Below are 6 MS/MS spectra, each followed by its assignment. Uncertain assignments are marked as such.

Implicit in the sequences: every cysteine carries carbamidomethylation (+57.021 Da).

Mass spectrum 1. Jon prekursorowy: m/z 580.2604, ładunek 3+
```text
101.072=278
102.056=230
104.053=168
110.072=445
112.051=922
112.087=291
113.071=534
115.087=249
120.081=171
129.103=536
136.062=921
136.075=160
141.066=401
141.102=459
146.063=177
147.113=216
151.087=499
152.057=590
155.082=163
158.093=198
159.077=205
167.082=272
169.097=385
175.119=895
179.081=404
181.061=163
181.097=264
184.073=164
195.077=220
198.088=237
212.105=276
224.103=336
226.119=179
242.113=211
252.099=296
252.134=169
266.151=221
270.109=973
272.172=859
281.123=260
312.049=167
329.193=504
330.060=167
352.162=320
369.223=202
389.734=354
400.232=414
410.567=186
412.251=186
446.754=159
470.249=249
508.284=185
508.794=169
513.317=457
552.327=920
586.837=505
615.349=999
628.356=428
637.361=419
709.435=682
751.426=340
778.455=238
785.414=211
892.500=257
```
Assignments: {"y1+": 175.119, "y4+": 470.249, "y7+": 751.426, "y10++": 552.327, "y1-NH3+": 158.093, "y6-NH3+": 637.361, "y11-H3PO4++": 586.837, "b2-H3PO4+": 141.066, "b3-H3PO4+": 270.109, "imm E": 102.056, "imm H": 110.072, "imm R-NH3": 112.087}
Putative peptide: S[Phospho]AETS[Phospho]PVRPALGHTR [0.98]
Mods: phosphorylation on S1 and phosphorylation on S5 | Share of listed intensity explained: 25% | Neutral mass: 1737.759 Da

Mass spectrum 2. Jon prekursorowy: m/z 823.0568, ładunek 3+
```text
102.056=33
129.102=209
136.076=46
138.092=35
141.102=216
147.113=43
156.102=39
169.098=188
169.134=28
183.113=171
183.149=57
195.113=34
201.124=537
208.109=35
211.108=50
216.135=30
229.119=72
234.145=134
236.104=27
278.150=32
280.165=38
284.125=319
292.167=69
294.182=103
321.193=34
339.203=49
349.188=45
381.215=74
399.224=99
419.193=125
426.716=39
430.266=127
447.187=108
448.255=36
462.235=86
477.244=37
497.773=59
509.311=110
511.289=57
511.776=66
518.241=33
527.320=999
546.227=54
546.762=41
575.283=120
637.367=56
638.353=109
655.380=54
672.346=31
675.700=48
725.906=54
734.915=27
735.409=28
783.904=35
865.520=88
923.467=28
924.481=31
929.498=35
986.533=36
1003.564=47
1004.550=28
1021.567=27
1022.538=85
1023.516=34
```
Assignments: {"y1+": 147.113, "y2+": 234.145, "y4+": 430.266, "y5+": 527.320, "y6+": 655.380, "y8+": 865.520, "b2+": 229.119, "y1-H2O+": 129.102, "y2-H2O+": 216.135, "y5-H2O+": 509.311, "y6-H2O+": 637.367, "y6-NH3+": 638.353, "y10-H3PO4+": 1021.567, "y10-H3PO4++": 511.289, "y15-H3PO4++": 783.904, "b2-H2O+": 211.108, "a1+": 102.056, "a2+": 201.124, "internal PA-CO": 141.102, "internal PA": 169.098, "internal PP": 195.113, "internal PAD": 284.125, "internal YK": 292.167, "internal PPV": 294.182, "internal PIQ": 339.203, "internal PPVS": 381.215, "internal PADY": 447.187, "internal PPT[Phospho]AV": 546.227, "internal PADYK": 575.283, "internal PADYKP": 672.346, "imm Y": 136.076}
Putative peptide: EVPADYKPPT[Phospho]AVSS[Phospho]PIQPPVSK [0.65]; or EVPADYKPPT[Phospho]AVS[Phospho]SPIQPPVSK [0.20]; or EVPADYKPPTAVS[Phospho]S[Phospho]PIQPPVSK [0.05]
Neutral mass: 2466.149 Da

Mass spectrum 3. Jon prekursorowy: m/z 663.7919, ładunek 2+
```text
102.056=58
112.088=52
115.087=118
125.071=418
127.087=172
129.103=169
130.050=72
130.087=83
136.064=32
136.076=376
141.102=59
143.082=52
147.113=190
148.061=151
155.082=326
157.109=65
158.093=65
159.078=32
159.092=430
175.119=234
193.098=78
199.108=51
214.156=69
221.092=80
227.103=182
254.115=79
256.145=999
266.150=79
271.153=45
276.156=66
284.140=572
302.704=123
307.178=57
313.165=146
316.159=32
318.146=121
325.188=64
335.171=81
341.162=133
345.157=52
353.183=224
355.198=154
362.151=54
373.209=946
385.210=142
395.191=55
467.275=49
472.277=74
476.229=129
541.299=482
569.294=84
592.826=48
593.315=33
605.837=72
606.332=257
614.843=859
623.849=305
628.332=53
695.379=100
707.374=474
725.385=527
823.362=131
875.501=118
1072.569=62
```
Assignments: {"y1+": 147.113, "y2+": 276.156, "y3+": 373.209, "y4+": 472.277, "y7+": 823.362, "b2+": 221.092, "b3+": 318.146, "y1-H2O+": 129.103, "y1-NH3+": 130.087, "y3-H2O+": 355.198, "y5-H3PO4+": 541.299, "y5-H3PO4++": 271.153, "y6-H3PO4+": 628.332, "y7-H3PO4+": 725.385, "a2+": 193.098, "internal GPW": 341.162, "imm E": 102.056, "imm Y": 136.076, "imm W": 159.092}
Putative peptide: YGPWPSS[Phospho]VPEK [0.80]; or YGPWPS[Phospho]SVPEK [0.15]
Neutral mass: 1325.569 Da

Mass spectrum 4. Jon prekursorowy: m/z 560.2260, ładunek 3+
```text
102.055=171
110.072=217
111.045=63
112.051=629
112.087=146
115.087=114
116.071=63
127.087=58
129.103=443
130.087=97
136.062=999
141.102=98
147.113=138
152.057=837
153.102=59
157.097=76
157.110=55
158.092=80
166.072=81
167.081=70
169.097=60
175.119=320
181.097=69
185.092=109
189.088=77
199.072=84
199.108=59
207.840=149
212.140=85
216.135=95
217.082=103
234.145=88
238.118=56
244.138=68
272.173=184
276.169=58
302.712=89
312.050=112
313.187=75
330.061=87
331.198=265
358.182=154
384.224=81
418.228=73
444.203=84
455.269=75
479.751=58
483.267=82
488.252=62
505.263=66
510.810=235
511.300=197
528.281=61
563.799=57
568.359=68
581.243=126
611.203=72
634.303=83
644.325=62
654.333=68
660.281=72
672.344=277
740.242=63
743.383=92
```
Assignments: {"y1+": 147.113, "y2+": 234.145, "y3+": 331.198, "y4+": 418.228, "y5+": 505.263, "y6+": 634.303, "b2+": 244.138, "y1-H2O+": 129.103, "y1-NH3+": 130.087, "y2-H2O+": 216.135, "y3-H2O+": 313.187, "y3-H2O++": 157.097, "b4-H3PO4+": 444.203, "b5-H2O+": 611.203, "b6-H3PO4+": 660.281, "b6-H2O+": 740.242, "imm E": 102.055, "imm R-NH3": 112.087}
Putative peptide: RSS[Phospho]MSEASEESSPSK [0.65]; or RS[Phospho]SMSEASEESSPSK [0.20]; or RSSMS[Phospho]EASEESSPSK [0.10]; or RSSMSEAS[Phospho]EESSPSK [0.05]
Neutral mass: 1677.656 Da

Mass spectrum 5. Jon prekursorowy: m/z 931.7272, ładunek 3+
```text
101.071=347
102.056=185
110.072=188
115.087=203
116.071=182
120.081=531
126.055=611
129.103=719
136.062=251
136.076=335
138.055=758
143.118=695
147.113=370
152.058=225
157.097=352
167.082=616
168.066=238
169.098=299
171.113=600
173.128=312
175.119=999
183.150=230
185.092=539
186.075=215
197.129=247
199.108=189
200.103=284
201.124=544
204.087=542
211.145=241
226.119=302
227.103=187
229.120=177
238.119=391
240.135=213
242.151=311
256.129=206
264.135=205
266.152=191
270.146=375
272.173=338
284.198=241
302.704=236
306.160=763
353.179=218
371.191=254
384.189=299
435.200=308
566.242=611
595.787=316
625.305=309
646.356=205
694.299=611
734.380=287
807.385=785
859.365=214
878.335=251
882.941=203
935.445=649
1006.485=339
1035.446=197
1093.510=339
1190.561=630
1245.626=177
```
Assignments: nothing assigned
Putative peptide: no peptide assigned
Neutral mass: 2792.160 Da

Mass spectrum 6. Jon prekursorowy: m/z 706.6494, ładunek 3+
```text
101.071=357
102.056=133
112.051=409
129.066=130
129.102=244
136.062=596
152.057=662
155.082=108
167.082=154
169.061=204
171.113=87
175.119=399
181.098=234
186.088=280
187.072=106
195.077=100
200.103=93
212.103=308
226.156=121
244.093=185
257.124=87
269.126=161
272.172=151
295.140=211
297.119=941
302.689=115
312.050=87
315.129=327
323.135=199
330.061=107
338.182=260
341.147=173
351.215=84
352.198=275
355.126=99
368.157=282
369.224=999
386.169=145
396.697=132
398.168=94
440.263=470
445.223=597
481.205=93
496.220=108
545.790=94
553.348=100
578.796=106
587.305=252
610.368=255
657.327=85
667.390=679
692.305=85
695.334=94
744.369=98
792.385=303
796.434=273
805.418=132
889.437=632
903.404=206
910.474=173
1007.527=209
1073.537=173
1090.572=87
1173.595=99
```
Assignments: nothing assigned
Putative peptide: unknown
Neutral mass: 2116.926 Da

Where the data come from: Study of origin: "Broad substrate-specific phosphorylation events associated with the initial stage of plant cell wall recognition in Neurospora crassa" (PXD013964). The sample is from Neurospora crassa. Instrument: Q Exactive.